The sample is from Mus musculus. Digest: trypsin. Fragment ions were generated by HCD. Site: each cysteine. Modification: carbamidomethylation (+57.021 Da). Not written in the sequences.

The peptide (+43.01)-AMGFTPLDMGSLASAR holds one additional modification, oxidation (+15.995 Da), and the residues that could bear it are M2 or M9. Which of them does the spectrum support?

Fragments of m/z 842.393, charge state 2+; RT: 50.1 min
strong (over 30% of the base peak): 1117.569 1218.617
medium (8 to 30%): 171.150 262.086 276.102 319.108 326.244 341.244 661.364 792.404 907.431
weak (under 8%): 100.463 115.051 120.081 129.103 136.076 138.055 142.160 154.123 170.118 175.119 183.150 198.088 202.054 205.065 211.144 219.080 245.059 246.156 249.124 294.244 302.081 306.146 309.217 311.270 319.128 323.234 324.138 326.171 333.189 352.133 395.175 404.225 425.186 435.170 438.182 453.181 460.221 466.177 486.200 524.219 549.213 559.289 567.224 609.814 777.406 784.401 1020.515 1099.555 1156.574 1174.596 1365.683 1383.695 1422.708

Agreement with b3 at 319.108, y11 at 1117.569 and y12 at 1218.617 is found for M2 but not for M9. The residue carrying it is M2: (+43.01)-AM(+15.99)GFTPLDMGSLASAR.

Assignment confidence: very likely
Annotation: 115.051 b1, 120.081 Imm-F, 175.119 y1, 183.150 internal PL-CO, 198.088 b2-CH4SO, 205.065 internal M(+15.99)G, 211.144 internal PL, 246.156 y2, 249.124 internal FT, 262.086 b2, 276.102 internal MGS, 306.146 internal GFT, 319.108 b3, 326.171 internal PLD, 333.189 y3, 352.133 internal M(+15.99)GF, 404.225 y4, 438.182 a4, 453.181 internal M(+15.99)GFT, 466.177 b4, 549.213 b5-H2O, 559.289 y11²⁺, 567.224 b5, 609.814 y12²⁺, 661.364 y7, 792.404 y8, 907.431 y9, 1020.515 y10, 1099.555 y11-H2O, 1117.569 y11, 1218.617 y12, 1365.683 y13, 1422.708 y14